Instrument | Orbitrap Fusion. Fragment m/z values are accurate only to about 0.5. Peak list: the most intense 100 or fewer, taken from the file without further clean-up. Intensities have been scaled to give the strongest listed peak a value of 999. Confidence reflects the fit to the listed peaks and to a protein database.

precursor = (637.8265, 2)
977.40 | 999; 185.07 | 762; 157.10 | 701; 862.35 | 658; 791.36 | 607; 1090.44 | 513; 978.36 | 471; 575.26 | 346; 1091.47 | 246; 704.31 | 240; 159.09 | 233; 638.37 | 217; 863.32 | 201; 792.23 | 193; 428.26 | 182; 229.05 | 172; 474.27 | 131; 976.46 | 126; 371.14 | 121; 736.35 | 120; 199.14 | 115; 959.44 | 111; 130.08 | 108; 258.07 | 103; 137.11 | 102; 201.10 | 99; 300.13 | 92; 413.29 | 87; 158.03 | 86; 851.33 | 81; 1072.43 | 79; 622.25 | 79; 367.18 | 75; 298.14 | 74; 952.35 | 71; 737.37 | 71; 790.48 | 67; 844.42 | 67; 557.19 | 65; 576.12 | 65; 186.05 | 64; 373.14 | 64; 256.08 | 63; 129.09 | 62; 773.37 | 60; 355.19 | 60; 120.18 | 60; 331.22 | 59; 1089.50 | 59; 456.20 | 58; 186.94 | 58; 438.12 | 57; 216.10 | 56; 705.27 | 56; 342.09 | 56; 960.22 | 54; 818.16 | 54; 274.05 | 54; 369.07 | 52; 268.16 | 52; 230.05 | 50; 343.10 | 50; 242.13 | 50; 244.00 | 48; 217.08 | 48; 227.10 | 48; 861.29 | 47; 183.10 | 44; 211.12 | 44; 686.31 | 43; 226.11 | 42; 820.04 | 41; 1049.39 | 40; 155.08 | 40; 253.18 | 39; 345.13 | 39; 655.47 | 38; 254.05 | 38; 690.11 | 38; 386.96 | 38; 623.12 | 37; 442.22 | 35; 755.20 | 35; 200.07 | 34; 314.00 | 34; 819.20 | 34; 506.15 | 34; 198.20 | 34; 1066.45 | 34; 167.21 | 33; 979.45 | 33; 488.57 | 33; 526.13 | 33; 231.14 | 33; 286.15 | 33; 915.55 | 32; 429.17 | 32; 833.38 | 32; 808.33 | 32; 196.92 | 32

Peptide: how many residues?
12 residues in total.

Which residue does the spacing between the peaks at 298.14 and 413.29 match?
The separation is 115.15, consistent with aspartate (D) at residue mass 115.03.

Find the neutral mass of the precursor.
From (m/z − 1.00728) × 2 we get 1273.638 Da.

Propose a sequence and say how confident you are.
ALLDASETTSTR[+10.0083], almost certain

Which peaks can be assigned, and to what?
977.40 = y9+ | 185.07 = y1+ or b2+ | 157.10 = a2+ | 862.35 = y8+ | 791.36 = y7+ | 1090.44 = y10+ | 978.36 = y9+ isotope | 575.26 = y5+ | 1091.47 = y10+ isotope | 704.31 = y6+ | 863.32 = y8+ isotope | 792.23 = y7+ isotope | 474.27 = y4+ | 959.44 = y9-H2O+ | 413.29 = b4+ | 298.14 = b3+ | 844.42 = y8-H2O+ | 576.12 = y5+ isotope | 373.14 = y3+ | 355.19 = y3-H2O+ | 705.27 = y6+ isotope | 268.16 = y2-H2O+ | 686.31 = y6-H2O+ | 286.15 = y2+

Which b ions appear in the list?
b3 and b4.

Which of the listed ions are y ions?
y2, y3, y4, y5, y6, y7, y8, y9 and y10.